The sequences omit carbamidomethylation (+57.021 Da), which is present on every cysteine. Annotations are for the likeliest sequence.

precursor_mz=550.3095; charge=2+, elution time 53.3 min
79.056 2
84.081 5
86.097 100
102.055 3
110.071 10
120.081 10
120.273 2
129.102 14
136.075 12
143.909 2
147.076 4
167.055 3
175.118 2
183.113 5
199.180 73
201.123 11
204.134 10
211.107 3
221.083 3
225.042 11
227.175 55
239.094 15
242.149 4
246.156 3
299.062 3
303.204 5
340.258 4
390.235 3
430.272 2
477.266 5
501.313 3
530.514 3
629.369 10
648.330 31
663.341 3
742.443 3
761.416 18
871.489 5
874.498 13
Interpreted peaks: y1+ +R (175.118) | y2+ +A (246.156) | y4+ +AL (430.272) | y5+ +A (501.313) | y6+ +Q (629.369) | y7+ +L (742.443) | y8+ +E (871.489) | y9-NH3++ (477.266) | b2-H2O+ (211.107) | a1+ (102.055) | a2+ (201.123) | Imm-L/I (86.097)
Candidate peptides:
  EVELQAALAR 99%
Modified residues: none
Formula: C47H82N14O16
Calculated mass: 1098.6033 Da
Intensity explained: 32%
Source protein: Myosin heavy chain 14 (MYH14, A0ABI8A7B1)
Protein positions: 1057-1066
Residues whose order the peaks leave open: E1-V2, A7-L8

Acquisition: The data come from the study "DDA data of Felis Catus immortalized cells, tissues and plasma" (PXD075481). Derived from Felis catus. Sample conditions: material: brain tissue; health: healthy. The digest was prepared with trypsin. Precursors were fragmented using HCD; instrument: Q Exactive HF.